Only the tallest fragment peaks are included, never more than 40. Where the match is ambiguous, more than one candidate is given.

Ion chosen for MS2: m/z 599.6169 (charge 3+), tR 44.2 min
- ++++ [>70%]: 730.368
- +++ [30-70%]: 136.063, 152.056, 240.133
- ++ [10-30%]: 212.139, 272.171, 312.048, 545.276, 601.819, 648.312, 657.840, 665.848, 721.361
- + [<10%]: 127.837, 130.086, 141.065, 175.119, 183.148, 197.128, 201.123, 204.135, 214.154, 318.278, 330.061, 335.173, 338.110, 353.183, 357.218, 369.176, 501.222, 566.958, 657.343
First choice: S(+79.97)AVEQLC(+57.02)LAESTRPR
Certainty: 0.99
Other possibilities: nothing close
Molecular formula: C70H122N23O28PS | Intensity explained: 59% | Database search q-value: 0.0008 | Protein match: Pleckstrin homology domain-containing family A member 5 (PLEKHA5, Q9HAU0) | Protein's organism: Homo sapiens | Neutral mass: 1795.829 Da | Stretches of unproven order: S1-V3, C7-R13
Assigned peaks: 141.065 [b2-98], 175.119 [y1], 240.133 [b3-98], 272.171 [y2], 338.110 [b3], 369.176 [b4-98], 545.276 [y9^2], 566.958 [p-98^3], 601.819 [y10^2], 665.848 [y11^2], 721.361 [y12-18^2], 730.368 [y12^2]

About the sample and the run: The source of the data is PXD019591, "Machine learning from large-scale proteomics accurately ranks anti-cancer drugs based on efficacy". The sample material stems from Homo sapiens. Conditions of this sample: material: cancer cell line. The protease here was trypsin. Tandem mass spectra were obtained on Q Exactive Plus.